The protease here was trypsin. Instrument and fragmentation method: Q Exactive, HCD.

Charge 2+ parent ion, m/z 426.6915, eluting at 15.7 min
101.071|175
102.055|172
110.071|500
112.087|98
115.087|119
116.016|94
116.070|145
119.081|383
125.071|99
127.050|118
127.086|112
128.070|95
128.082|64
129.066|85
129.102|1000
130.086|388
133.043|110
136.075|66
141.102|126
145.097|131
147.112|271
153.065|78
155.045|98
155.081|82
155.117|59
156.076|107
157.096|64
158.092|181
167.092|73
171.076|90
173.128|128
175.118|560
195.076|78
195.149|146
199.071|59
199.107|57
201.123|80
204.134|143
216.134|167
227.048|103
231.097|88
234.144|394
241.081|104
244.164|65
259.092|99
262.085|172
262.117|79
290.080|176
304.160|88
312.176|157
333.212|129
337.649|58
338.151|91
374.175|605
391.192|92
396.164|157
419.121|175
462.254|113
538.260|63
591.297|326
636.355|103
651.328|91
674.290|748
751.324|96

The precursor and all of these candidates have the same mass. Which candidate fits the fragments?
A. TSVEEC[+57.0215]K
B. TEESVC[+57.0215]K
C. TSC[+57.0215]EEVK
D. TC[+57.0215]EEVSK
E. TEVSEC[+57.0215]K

Candidate D, TC[+57.0215]EEVSK. Matched b and y ion counts: 2 for A, 3 for B, 2 for C, 7 for D and 4 for E.

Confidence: very strong, 99%
Peak identities: 102.06 = imm E, 129.10 = y1-H2O, 130.09 = y1-NH3, 133.04 = imm C(cam), 147.11 = y1, 216.13 = y2-H2O, 234.14 = y2, 262.09 = b2, 333.21 = y3, 462.25 = y4, 591.30 = y5, 751.32 = y6